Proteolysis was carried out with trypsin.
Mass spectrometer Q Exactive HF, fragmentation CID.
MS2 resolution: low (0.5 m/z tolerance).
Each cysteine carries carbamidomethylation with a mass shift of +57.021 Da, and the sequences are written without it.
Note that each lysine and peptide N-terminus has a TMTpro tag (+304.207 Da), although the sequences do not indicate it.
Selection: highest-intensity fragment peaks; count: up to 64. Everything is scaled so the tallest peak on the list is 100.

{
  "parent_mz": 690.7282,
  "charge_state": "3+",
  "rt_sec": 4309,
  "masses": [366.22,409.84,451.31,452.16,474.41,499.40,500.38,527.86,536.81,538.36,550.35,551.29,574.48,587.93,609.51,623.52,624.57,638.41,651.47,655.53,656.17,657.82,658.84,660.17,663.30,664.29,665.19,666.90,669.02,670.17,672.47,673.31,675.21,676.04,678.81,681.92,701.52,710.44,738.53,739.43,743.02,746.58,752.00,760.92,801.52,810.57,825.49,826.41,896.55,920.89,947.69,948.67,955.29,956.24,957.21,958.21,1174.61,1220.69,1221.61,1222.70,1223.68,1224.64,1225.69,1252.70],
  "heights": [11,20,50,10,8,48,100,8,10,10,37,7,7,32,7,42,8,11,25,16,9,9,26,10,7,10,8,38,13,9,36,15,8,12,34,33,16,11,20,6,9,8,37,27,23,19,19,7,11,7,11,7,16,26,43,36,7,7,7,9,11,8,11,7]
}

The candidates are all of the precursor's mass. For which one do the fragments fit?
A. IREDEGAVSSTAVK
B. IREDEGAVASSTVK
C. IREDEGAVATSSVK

Answer: B, IREDEGAVASSTVK.

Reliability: 0.99
Ions assigned: 451.31 [y1], 623.52 [b9 2+], 666.90 [b10 2+], 752.00 [b12-H2O 2+], 550.35 [y2], 587.93 [b8 2+], 760.92 [b12 2+], 651.47 [y3], 801.52 [b13-H2O 2+ or b4-NH3], 738.53 [y4], 409.84 [b4 2+], 825.49 [y5], 810.57 [b13 2+], 701.52 [b11-H2O 2+], 710.44 [b11 2+], 896.55 [y6], 452.16 [y1 13C], 538.36 [b7 2+], 657.82 [b10-H2O 2+], 474.41 [b5 2+], 1252.70 [y10], 551.29 [y2 13C], 574.48 [b2], 1174.61 [b8], 826.41 [y5 13C], 739.43 [y4 13C]